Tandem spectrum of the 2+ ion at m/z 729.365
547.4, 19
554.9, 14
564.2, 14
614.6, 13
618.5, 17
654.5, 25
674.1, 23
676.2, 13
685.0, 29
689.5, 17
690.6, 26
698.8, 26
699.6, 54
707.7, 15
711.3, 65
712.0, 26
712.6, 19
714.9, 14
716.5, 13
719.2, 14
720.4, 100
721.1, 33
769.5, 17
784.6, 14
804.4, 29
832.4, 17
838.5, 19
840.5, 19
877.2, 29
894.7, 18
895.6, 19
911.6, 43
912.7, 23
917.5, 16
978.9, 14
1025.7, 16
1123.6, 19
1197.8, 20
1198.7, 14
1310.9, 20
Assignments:
y6+ 547.4
y7+ 618.5
b6+ 654.5
y8+ 689.5
p-H2O++ 720.4
b7+ 769.5
y9+ 804.4
b8+ 840.5
b9+ 911.6
b9+ isotope 912.7
y10+ 917.5
b10+ 1025.7
Proposed peptide: LANEILDAANNTGAA
Confidence: 0.90
Modified residues: none
Monoisotopic mass: 1456.7158 Da
Cleavages seen: 6 of 14
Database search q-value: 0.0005
Source protein: Small ribosomal subunit protein uS7 (rpsG, P21469)
Protein positions: 120-134
Taxon: Bacillus subtilis
Termini: one end was not made by the enzyme

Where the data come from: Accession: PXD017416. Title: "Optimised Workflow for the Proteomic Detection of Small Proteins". The sample analysed here came from Bacillus subtilis subsp. subtilis str. 168. Digestion was done with trypsin. Ion dissociation was performed by CID. Fragment m/z values are accurate only to about 0.5.